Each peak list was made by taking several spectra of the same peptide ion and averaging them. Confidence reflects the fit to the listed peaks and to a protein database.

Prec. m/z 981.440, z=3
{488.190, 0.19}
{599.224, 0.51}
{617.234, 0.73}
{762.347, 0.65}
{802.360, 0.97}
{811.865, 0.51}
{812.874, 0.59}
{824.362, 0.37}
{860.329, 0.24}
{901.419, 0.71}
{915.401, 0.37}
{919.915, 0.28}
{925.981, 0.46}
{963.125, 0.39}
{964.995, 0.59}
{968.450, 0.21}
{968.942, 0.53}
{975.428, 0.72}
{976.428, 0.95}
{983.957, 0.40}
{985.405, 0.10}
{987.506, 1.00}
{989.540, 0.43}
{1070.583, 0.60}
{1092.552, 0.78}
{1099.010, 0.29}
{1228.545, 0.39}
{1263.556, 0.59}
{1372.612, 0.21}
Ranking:
1. EASEAEENFVDVTKPEFSTDEEQSPK, probability 0.90
Modified residues: none; Calculated monoisotopic mass: 2941.2989 Da; Bonds covered: 7 of 25
Explained peaks: 811.865 [y14++] | 968.450 [y17++] | 1099.010 [y19++] | 1263.556 [y22++] | 488.190 [b5] | 617.234 [b6] | 860.329 [b8] | 915.401 [y8-H2O] | 599.224 [b6-H2O] | 975.428 [precursor-H2O+++]

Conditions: Source species: Zea mays. Fragmentation | CID.